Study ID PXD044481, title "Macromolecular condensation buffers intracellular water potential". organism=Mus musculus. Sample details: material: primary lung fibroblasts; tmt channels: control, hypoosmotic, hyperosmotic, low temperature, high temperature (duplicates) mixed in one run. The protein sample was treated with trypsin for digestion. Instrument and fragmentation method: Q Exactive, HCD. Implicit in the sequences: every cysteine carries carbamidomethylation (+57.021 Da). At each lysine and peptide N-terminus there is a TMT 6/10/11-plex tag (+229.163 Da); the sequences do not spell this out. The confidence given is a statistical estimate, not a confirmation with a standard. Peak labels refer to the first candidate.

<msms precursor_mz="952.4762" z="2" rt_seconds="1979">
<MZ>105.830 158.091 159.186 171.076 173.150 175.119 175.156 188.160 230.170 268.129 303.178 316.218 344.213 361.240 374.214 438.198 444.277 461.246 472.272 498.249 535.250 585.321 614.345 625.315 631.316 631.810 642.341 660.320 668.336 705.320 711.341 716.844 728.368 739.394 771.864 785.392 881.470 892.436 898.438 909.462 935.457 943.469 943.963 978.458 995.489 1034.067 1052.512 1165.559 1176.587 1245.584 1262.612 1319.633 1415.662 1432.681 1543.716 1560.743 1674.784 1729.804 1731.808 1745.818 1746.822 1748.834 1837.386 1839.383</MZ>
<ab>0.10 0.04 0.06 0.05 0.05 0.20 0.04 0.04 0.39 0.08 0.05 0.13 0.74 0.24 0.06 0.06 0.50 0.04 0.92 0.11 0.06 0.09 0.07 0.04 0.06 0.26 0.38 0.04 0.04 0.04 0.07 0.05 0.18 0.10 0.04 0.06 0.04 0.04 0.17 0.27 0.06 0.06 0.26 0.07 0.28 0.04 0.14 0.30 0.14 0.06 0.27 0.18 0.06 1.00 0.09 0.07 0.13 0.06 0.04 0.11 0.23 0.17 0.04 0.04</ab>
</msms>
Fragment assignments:
y1 +R 175.119
y3 +GA 303.178
y4 +A 374.214
y5 +S 461.246
y7 +P(ox)G 631.316
y8 +P 728.368
y9 +G 785.392
y10 +P(ox) 898.438
y11 +P 995.489
y11++ 498.249
y12 +G 1052.512
y13 +P(ox) 1165.559
y14 +P 1262.612
y14++ 631.810
y15 +G 1319.633
y15++ 660.320
y16 +P(ox) 1432.681
y16++ 716.844
y17 +Q 1560.743
b1 +N 344.213
b2 +Q 472.272
b3 +P(ox) 585.321
b4 +G 642.341
b5 +P 739.394
b7 +P(ox)G 909.462
b10 +PP(ox)G 1176.587
y1-NH3 158.091
y8-NH3 711.341
y11-NH3 978.458
y14-NH3 1245.584
y16-NH3 1415.662
y17-NH3 1543.716
y17-H2O++ 771.864
b4-NH3 625.315
b7-NH3 892.436
a1 316.218
a2 444.277
a4 614.345
a7 881.470
precursor-H2O++ 943.469
precursor-NH3++ 943.963
P(ox)G internal 171.076
P(ox)GP internal 268.129
P(ox)GPP(ox)G internal 438.198
P(ox)GPP(ox)GP internal 535.250
whole tag 230.170
Match: NQP(ox)GPP(ox)GPP(ox)GPP(ox)GSAGAR 75%
Measured neutral mass: 1902.938 Da